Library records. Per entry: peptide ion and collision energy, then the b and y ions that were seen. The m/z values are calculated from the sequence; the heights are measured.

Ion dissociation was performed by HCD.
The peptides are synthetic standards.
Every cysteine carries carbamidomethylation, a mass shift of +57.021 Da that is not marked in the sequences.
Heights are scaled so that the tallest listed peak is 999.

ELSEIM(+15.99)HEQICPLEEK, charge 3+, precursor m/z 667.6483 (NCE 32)
147.113;190 [y1] 243.134;220 [b2] 276.155;280 [y2] 308.171;90 [y5(2+)] 330.166;70 [b3]
388.186;120 [y6(2+)] 405.198;180 [y3] 518.282;90 [y4] 615.335;999 [y5] 641.808;330 [y10(2+)]
715.326;420 [y11(2+)] 771.868;350 [y12(2+)] 775.365;599 [y6] 836.389;150 [y13(2+)] 879.906;669 [y14(2+)]
888.450;240 [y7] 1016.508;140 [y8] 1145.551;260 [y9] 1226.572;20 [b10] 1282.610;210 [y10]

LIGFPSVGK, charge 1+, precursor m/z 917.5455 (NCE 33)
147.113;30 [y1] 204.134;100 [y2] 227.175;120 [b2] 284.197;180 [b3] 303.203;110 [y3]
390.235;60 [y4] 431.265;50 [b4] 487.287;999 [y5] 528.318;20 [b5] 634.356;70 [y6]
691.377;220 [y7] 804.461;40 [y8]

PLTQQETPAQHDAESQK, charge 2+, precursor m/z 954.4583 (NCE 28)
211.144;100 [b2] 275.171;30 [y2] 312.192;80 [b3] 362.203;260 [y3] 440.250;140 [b4]
491.246;100 [y4] 562.283;260 [y5] 568.309;170 [b5] 677.310;150 [y6] 697.352;260 [b6]
734.837;40 [y13(2+)] 773.860;40 [b14(2+)] 798.399;400 [b7] 798.866;100 [y14(2+)] 814.369;270 [y7]
849.390;529 [y15(2+)] 881.406;200 [b16(2+)] 905.932;90 [y16(2+)] 942.428;120 [y8] 966.489;50 [b9]
1094.548;90 [b10] 1110.517;999 [y10] 1211.565;380 [y11] 1231.607;30 [b11] 1340.608;230 [y12]
1346.634;130 [b12] 1417.671;40 [b13] 1468.666;100 [y13] 1546.713;90 [b14]

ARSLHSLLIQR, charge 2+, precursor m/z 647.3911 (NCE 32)
175.119;999 [y1] 228.146;200 [b2] 303.178;100 [y2] 315.178;80 [b3] 326.680;140 [b6(2+)]
383.222;280 [b7(2+)] 416.262;100 [y3] 433.764;190 [y7(2+)] 439.764;400 [b8(2+)] 496.306;110 [b9(2+)]
529.346;130 [y4] 533.822;60 [y9(2+)] 560.335;170 [b10(2+)] 565.320;160 [b5] 642.430;160 [y5]
652.353;120 [b6] 729.462;509 [y6] 765.437;150 [b7] 866.521;290 [y7] 878.521;300 [b8]
979.605;180 [y8] 991.605;290 [b9] 1066.637;440 [y9] 1119.663;320 [b10]

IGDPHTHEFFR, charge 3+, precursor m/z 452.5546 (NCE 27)
171.113;40 [b2] 175.119;20 [y1] 286.140;50 [b3] 322.187;10 [y2] 418.706;20 [y6(2+)]
469.256;30 [y3] 487.236;120 [y7(2+)] 535.762;999 [y8(2+)] 593.275;40 [y9(2+)] 598.298;40 [y4]
621.786;539 [y10(2+)] 735.357;70 [y5] 836.405;110 [y6] 973.464;20 [y7]

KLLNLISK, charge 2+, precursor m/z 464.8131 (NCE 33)
147.113;469 [y1] 234.145;897 [y2] 242.186;82 [b2] 347.229;285 [y3] 355.270;82 [b3]
460.313;143 [y4] 469.313;102 [b4] 574.356;285 [y5] 582.397;306 [b5] 687.440;999 [y6]
695.481;122 [b6] 782.513;61 [b7] 800.524;775 [y7]

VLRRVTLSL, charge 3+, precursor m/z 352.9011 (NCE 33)
132.102;853 [y1] 213.160;62 [b2] 219.134;229 [y2] 263.185;395 [b4(2+)] 312.719;104 [b5(2+)]
332.218;42 [y3] 363.243;999 [b6(2+)] 369.261;42 [b3] 419.785;312 [b7(2+)] 463.301;375 [b8(2+)]
525.362;42 [b4] 725.478;83 [b6] 838.562;62 [b7]